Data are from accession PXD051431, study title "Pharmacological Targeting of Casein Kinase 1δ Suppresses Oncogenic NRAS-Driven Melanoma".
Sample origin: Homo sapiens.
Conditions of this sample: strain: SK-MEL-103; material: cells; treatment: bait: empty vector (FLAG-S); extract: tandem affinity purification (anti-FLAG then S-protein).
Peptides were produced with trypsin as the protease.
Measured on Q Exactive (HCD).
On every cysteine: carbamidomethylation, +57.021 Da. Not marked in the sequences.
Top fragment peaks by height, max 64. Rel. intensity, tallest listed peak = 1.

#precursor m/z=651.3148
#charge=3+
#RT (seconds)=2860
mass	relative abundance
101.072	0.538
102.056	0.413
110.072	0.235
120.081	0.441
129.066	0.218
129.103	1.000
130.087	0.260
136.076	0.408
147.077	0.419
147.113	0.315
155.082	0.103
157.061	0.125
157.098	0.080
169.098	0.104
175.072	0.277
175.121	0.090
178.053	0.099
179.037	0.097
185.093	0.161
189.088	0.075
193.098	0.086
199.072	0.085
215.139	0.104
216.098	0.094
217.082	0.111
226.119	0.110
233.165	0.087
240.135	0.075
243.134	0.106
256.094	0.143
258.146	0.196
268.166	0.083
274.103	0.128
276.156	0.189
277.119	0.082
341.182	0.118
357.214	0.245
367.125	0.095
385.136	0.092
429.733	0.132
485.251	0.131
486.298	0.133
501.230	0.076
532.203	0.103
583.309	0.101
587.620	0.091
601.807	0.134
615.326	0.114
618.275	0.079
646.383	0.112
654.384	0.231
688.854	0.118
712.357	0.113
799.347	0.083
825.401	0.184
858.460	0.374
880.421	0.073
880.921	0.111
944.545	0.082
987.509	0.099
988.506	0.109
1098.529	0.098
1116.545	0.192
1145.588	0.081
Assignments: 101.072 -> immonium Q, 102.056 -> immonium E, 120.081 -> immonium F, 129.103 -> y1-H2O, 130.087 -> y1-NH3, 147.077 -> a2, 147.113 -> y1, 157.061 -> b2-H2O, 175.072 -> b2, 256.094 -> int. GSE-H2O, 258.146 -> y2-H2O, 274.103 -> int. GSE, 276.156 -> y2, 341.182 -> int. PDK, 357.214 -> int. DKL, 429.733 -> y7++, 485.251 -> y8-H2O++, 583.309 -> int. PDKLE, 646.383 -> y5, 688.854 -> y11++, 712.357 -> int. PDKLEE, 825.401 -> y14++, 858.460 -> y7, 880.421 -> y15-H2O++, 880.921 -> y15-NH3++, 987.509 -> y8, 988.506 -> y8 M+1, 1098.529 -> y9-H2O, 1116.545 -> y9
Peptide matches:
1. SSQGSEFLEEPDKLEEK: 0.99
Modifications: none | Formula: C83H130N20O34 | Calculated monoisotopic mass: 1950.9058 Da | Mass error: +8.6 ppm | Matched intensity: 62% | Protein: ORC ubiquitin ligase 1 (OBI1, Q5W0B1) | Species: Homo sapiens